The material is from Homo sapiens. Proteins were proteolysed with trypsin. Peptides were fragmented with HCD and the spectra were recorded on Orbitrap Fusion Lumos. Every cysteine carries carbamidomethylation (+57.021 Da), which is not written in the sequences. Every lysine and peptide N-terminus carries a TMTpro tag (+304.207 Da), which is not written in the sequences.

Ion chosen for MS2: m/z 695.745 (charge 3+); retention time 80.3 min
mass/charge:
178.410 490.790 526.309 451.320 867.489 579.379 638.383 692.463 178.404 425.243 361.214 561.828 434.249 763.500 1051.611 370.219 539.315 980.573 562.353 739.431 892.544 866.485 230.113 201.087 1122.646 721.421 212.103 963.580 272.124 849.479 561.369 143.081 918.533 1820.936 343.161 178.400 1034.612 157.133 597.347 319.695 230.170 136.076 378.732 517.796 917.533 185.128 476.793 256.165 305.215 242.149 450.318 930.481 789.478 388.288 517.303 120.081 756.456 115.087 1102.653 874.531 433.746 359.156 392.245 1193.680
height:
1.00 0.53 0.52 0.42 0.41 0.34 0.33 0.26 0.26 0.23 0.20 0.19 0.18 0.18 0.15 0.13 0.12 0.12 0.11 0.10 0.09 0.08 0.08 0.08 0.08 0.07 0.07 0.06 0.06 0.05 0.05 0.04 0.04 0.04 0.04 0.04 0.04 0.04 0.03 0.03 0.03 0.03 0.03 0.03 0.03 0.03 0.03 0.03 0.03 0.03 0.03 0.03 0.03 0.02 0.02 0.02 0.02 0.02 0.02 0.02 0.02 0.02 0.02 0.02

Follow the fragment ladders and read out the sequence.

For the precursor at m/z 695.745 in charge state 3+, the neutral mass is 2084.213 Da.

Series: y; read from: C-terminus; start: water plus a proton (19.018):
y1 451.320: +432.302 = K(+304.21)
y2 579.379: +128.059 = Q
y3 692.463: +113.084 = L/I
y4 763.500: +71.037 = A
y5 892.544: +129.044 = E
y6 963.580: +71.036 = A
y7 1034.612: +71.032 = A
Interval from the last y ion to the full peptide (MH+): 1050.61 = a gap that this step does not resolve

Series: b; read from: N-terminus; start: a proton (1.007):
b1 392.245: +391.238 = S with the terminal +304.21
b2 539.315: +147.070 = F
b3 638.383: +99.068 = V
b4 739.431: +101.048 = T
b5 867.489: +128.058 = Q
b6 980.573: +113.084 = L/I
b7 1051.611: +71.038 = A
b8 1122.646: +71.035 = A
b9 1193.680: +71.034 = A

The sequence assigned to this spectrum is SFVTQLAAAEALQK, and its computed mass is 2084.213 Da. The masses do not tell L from I, so that choice is not read from the ladders.

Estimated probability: 99%
Peak labels: y1 at 451.320, b5 at 867.489, y2 at 579.379, b3 at 638.383, y3 at 692.463, y4 at 763.500, b7 at 1051.611, b2 at 539.315, b6 at 980.573, y2-17 at 562.353, b4 at 739.431, y5 at 892.544, internal-TQ at 230.113, internal-AE at 201.087, b8 at 1122.646, b4-18 at 721.421, internal-TQ-18 at 212.103, y6 at 963.580, internal-AAE at 272.124, b5-18 at 849.479, y2-18 at 561.369, internal-AA at 143.081, internal-AAAE at 343.161, y7 at 1034.612, internal-LA-28 at 157.133, internal-LA at 185.128, internal-LAA at 256.165, intact tag at 305.215, internal-QL at 242.149, immonium F at 120.081, internal-AA-28 at 115.087, y5-18 at 874.531, b1 at 392.245, b9 at 1193.680